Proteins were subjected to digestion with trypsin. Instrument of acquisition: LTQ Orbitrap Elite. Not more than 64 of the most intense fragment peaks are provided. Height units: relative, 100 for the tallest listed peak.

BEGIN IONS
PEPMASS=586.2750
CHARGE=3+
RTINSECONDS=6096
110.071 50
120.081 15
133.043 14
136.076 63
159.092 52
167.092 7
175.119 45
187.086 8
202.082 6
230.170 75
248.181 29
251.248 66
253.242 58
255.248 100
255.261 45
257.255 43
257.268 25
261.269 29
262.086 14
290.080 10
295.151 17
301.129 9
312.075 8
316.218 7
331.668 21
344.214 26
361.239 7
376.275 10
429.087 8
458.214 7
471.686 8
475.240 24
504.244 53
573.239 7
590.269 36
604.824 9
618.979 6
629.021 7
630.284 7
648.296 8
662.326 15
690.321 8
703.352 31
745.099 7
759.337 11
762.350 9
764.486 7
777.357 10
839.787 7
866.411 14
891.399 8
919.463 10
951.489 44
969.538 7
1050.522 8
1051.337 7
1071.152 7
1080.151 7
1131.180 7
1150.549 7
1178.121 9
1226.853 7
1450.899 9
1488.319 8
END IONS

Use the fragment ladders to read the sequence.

Precursor m/z = 586.2750, charge = 3+, neutral mass = 1755.803 Da.

The y series is read from the C-terminus and starts from water plus a proton (19.018):
y1 175.119: +156.101 = R
y3 475.240: +300.121 = possibly H + Y, or N + W
y4 590.269: +115.029 = D
y5 703.352: +113.083 = L/I
y6 866.411: +163.059 = Y
MH+ minus the last y ion: 890.40 = unidentified residues

The b series goes from the N-terminus, and its starting value is a proton (1.007):
b1 344.214: +343.207 = N with the terminal +229.16
b2 504.244: +160.030 = C(+57.02)
b3 690.321: +186.077 = W
b4 777.357: +87.036 = S
b5 891.399: +114.042 = N

The steps fix [+229.1629]-NC[+57.0215]WSNYLD<300.121>R, where a mass stands for residues that they leave open. Leu and Ile weigh the same, so both are written L.

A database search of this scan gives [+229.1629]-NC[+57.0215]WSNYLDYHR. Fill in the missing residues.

Gap 300.121 -> YH (300.122)
Calculated mass 1755.799 Da; observed 1755.803 Da.

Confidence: 99%
Peak labels: 175.119 y1 | 475.240 y3 | 590.269 y4 | 703.352 y5 | 866.411 y6 | 344.214 b1 | 504.244 b2 | 690.321 b3 | 777.357 b4 | 891.399 b5 | 295.151 y2-NH3 | 458.214 y3-NH3 | 573.239 y4-NH3 | 759.337 b4-H2O | 316.218 a1 | 662.326 a3 | 110.071 imm(H) | 133.043 imm(C(cam)) | 136.076 imm(Y) | 159.092 imm(W) | 230.170 cleaved tag